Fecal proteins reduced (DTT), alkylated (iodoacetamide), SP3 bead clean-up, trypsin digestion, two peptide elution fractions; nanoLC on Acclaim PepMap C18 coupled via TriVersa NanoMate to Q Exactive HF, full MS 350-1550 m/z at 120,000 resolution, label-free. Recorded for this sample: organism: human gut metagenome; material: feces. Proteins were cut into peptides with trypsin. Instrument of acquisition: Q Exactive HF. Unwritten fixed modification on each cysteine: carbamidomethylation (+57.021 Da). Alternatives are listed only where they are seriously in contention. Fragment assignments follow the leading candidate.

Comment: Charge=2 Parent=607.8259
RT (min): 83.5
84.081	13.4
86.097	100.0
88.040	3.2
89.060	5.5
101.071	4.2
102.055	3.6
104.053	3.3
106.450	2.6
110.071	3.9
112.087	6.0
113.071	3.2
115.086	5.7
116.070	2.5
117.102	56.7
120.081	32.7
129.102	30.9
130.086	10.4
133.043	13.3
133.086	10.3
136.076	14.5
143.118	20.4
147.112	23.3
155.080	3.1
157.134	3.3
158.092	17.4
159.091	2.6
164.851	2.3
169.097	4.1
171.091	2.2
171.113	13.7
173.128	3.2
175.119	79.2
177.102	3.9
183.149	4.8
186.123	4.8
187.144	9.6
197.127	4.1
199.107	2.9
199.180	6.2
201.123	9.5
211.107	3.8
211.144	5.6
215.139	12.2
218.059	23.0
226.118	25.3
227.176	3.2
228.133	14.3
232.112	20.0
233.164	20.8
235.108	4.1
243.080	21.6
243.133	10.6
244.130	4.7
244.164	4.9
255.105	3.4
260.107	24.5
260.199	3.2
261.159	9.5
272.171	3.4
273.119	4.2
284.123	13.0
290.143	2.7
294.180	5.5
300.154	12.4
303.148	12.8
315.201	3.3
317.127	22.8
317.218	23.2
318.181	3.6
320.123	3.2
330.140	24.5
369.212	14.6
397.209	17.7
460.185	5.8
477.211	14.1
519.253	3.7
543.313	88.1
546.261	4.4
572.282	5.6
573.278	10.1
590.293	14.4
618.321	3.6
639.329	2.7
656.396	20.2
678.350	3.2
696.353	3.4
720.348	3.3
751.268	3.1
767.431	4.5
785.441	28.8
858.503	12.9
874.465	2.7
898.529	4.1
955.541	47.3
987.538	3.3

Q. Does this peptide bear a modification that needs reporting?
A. No reportable modification.

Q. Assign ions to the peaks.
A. 147.112 is y1, 260.199 is y2, 317.218 is y3, 543.313 is y5, 656.396 is y6, 785.441 is y7, 898.529 is y8, 955.541 is y9, 260.107 is b2, 317.127 is b3, 129.102 is y1-18, 130.086 is y1-17, 767.431 is y7-18, 232.112 is a2, 284.123 is internal PEG, 300.154 is internal GIE, 397.209 is internal LPEG, 460.185 is internal CGIE, 84.081 is Imm-K-17, 86.097 is Imm-L/I, 102.055 is Imm-E, 133.043 is Imm-C(cam)

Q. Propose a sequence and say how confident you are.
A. {"VCGIELPEGLK": "99%"}

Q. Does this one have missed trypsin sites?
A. Zero.

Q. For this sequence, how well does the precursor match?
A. Using the theoretical m/z of 607.8261, one obtains an error of -0.3 ppm.

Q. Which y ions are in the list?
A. y1, y2, y3, y5, y6, y7, y8 and y9.